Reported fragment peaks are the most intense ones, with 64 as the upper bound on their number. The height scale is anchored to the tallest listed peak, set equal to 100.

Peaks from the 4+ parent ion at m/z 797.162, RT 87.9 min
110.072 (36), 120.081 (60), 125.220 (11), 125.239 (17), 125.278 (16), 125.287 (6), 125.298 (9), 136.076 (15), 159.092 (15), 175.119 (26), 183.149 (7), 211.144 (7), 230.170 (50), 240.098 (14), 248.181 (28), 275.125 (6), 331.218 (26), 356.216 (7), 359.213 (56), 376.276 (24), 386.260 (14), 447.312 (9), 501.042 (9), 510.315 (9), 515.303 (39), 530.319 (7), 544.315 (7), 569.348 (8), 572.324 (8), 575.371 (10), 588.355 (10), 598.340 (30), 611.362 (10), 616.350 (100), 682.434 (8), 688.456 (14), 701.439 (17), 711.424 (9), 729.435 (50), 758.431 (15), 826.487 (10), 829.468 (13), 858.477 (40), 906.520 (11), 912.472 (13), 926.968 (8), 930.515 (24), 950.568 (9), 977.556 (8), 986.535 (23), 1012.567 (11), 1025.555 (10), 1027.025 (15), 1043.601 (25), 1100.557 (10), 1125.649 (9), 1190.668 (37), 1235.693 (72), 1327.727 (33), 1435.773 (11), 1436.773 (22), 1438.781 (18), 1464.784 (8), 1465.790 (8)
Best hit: [+229.1629]-GVETIEQFSLDLC[+57.0215]HHFLTAFTHVVR 99%
Modifications: a TMT 6/10/11-plex tag on the N-terminus and carbamidomethylation on C13
Calculated monoisotopic mass: 3184.6331 Da
Measured neutral mass: 3184.619 Da
Order taken from the database: G1-V2, S9-L10, D11-C13, H22-V24
Peak identities: [(110.072, "immonium H"), (120.081, "immonium F"), (175.119, "y1+"), (230.170, "cleaved tag"), (275.125, "HH internal"), (386.260, "b2+"), (510.315, "y4+"), (515.303, "b3+"), (588.355, "a4+"), (598.340, "b4-H2O+"), (611.362, "y5+"), (616.350, "b4+"), (701.439, "a5+"), (711.424, "b5-H2O+"), (729.435, "b5+"), (758.431, "y6+"), (829.468, "y7+"), (858.477, "b6+"), (926.968, "y15++"), (930.515, "y8+"), (986.535, "b7+"), (1027.025, "y17++"), (1043.601, "y9+"), (1100.557, "y18++"), (1190.668, "y10+"), (1327.727, "y11+"), (1464.784, "y12+"), (1465.790, "y12+ iso1")]

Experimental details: The material is from Gadus morhua. Juvenile male Atlantic cod were injected with the Ppar agonists WY-14,643 or GW501516 at low and high dose, or with solvent control. Liver proteomics with TMT 10-plex labelling was used to study effects on lipid metabolism. Sample conditions: material: liver. Cleaved with trypsin. Instrument and fragmentation method: Q Exactive, HCD.